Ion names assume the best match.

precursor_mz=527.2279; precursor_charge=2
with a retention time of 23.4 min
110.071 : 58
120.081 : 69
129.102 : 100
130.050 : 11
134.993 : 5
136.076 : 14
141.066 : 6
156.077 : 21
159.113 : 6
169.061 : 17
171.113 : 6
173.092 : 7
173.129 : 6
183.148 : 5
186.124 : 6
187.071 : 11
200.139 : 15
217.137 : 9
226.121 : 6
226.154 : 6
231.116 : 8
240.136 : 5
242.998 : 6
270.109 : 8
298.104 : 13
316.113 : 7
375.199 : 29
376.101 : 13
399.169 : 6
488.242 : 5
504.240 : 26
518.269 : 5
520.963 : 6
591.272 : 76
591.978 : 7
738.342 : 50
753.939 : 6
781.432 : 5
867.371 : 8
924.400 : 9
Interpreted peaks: 375.199 [y3+] | 504.240 [y4+] | 591.272 [y5+] | 738.342 [y6+] | 867.371 [y7+] | 924.400 [y8+] | 187.071 [b2+] | 316.113 [b3+] | 130.050 [y1-H2O+] | 169.061 [b2-H2O+] | 298.104 [b3-H2O+] | 120.081 [imm(F)]
Best match: EGEFSEARE
Certainty: 99%
Monoisotopic mass: 1052.4411 Da
Matched intensity: 48%
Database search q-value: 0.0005
Neutral mass: 1052.441 Da

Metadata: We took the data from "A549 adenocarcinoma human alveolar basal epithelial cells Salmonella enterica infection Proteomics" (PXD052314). The study covers Escherichia coli and Homo sapiens. Conditions of this sample: strain: A549; material: cells. Take into account that no protease digestion was applied to these peptides. The fragmentation method was HCD, and the measurements were made on Orbitrap Exploris 480.